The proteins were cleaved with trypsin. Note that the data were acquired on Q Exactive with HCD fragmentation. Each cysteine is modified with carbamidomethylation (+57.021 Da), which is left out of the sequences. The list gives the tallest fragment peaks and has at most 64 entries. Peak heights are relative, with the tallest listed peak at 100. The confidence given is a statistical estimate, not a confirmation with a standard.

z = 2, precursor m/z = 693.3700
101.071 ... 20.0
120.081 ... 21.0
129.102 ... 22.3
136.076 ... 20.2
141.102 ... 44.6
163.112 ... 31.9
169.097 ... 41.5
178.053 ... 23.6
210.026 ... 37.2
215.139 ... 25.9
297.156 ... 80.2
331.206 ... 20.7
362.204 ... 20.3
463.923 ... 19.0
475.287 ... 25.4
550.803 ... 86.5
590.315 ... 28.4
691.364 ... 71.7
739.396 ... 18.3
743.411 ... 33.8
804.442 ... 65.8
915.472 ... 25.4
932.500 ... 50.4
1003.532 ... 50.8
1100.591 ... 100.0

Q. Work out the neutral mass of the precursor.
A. Using (m/z − 1.00728) × 2, the mass is 1384.725 Da.

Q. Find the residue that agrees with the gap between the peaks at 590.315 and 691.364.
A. A residue mass of 101.048, that of threonine (T), matches the observed gap of 101.049.

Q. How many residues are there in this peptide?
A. Residue count: 13.

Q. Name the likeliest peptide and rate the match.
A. DGLPAQLTDLNTK
Probability correct: 99%

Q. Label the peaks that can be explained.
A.
101.071  imm. Q
129.102  y1-18
141.102  PA-28 internal
169.097  PA internal
215.139  LT internal
297.156  PAQ internal
362.204  y3
475.287  y4
550.803  y10^2+
590.315  y5
691.364  y6
804.442  y7
915.472  y8-17
932.500  y8
1003.532  y9
1100.591  y10